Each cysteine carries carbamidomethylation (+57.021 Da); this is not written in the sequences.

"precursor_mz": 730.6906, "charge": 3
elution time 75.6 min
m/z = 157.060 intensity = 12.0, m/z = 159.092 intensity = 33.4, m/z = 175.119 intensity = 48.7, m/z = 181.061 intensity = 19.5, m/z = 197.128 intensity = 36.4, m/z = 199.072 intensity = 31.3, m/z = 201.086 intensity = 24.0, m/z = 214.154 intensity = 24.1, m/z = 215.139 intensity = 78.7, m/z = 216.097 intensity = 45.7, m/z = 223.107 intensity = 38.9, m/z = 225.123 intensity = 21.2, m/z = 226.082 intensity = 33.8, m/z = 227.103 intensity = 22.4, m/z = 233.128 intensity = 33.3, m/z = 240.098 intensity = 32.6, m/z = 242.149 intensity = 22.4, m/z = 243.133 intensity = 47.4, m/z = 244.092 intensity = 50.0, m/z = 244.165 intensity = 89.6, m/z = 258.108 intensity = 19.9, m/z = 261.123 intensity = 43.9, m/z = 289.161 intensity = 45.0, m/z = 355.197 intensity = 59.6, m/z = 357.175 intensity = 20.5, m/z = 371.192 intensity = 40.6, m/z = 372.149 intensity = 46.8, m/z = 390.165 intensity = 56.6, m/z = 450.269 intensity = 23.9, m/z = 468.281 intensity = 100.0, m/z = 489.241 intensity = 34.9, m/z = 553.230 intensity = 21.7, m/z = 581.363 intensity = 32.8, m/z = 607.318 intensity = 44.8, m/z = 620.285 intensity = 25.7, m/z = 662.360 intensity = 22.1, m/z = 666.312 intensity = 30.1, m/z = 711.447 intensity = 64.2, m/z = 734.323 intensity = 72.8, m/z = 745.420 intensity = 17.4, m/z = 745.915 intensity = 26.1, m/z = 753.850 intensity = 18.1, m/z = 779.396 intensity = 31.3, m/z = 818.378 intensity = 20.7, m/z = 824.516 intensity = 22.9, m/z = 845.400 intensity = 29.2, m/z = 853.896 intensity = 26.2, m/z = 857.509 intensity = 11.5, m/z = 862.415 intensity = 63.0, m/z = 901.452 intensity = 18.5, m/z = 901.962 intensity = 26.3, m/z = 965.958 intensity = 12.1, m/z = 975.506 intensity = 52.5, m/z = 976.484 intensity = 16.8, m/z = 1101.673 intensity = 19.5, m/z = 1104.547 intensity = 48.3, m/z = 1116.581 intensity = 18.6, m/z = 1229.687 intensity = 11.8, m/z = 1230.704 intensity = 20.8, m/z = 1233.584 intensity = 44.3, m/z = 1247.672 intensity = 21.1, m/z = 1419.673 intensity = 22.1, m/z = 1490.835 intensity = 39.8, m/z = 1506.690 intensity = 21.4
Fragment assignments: a2 at 215.139 | y6 at 734.323 | y7 at 862.415 | y8 at 975.506 | y1 at 175.119 | y9 at 1104.547 | b2 at 243.133 | y2 at 289.161 | y10 at 1233.584 | b3 at 371.192 | y4 at 489.241 | immonium W at 159.092 | y7-NH3 at 845.400 | y14^2 at 853.896 | y5 at 620.285 | y11 at 1419.673 | y12 at 1506.690 | b2-H2O at 225.123 | y13^2 at 818.378 | y12^2 at 753.850 | y16-NH3^2 at 965.958
Possible peptides:
- LEQLAESWEELKNMAENR	0.99
Modified residues: none; Theoretical neutral mass: 2189.0423 Da; Mass error: +3.5 ppm; Explained intensity: 36%; Backbone bonds with an ion: 15 of 17; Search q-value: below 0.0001; Order not shown by the fragments: L1-E2, A15-E16

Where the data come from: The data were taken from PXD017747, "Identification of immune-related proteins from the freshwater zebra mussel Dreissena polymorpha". Origin (species): Dreissena polymorpha. Cleaved with trypsin. Note that the instrument was Q Exactive HF.